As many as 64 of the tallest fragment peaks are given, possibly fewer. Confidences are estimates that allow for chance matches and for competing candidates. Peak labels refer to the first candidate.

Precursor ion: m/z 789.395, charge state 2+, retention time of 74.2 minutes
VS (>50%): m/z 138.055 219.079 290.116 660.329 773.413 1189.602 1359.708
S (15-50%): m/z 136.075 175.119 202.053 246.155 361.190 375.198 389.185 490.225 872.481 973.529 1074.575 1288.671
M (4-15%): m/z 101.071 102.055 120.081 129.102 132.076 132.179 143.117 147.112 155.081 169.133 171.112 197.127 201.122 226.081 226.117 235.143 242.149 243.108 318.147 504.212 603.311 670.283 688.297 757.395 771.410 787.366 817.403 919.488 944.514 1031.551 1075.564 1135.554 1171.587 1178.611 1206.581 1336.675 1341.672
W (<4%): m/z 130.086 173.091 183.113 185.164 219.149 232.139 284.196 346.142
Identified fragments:
175.119	y1
246.155	y2
375.198	y3
490.225	y4
603.311	y5
660.329	y6
773.413	y7
872.481	y8
973.529	y9
1074.575	y10
1189.602	y11
1288.671	y12
1359.708	y13
219.079	b2
290.116	b3
389.185	b4
504.212	b5
1171.587	y11-18
155.081	b2-64
226.117	b3-64
688.297	b7-18
787.366	b8-18
361.190	a4
757.395	parent-64^2
143.117	int. AV-28
171.112	int. AV
183.113	int. TV-18
201.122	int. TV
284.196	int. LGL
318.147	int. M(+15.99)AV
102.055	immonium E
Shortlist:
#1 AM(+15.99)AVDTTVLGLDEAR [confident, 99%]
Chemical formula: C65H112N18O25S
Monoisotopic mass: 1576.7767 Da
Intensity explained: 71%
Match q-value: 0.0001

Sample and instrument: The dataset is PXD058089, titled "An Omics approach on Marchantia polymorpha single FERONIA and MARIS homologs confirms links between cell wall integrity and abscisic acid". Origin (species): Marchantia polymorpha. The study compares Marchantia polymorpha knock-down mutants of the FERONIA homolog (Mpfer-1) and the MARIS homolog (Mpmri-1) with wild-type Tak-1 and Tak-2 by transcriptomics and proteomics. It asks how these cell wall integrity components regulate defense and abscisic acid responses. Conditions of this sample: run type: fraction series; material: thallus with rhizoids; pooled conditions: Tak-1, Tak-2, Mpfer-1, Mpmri-1; extract: strong cation exchange fractionation; fraction: SCX fraction 5. Proteolytic enzyme: trypsin. Fragmentation was carried out by HCD, with Q Exactive Plus as the instrument.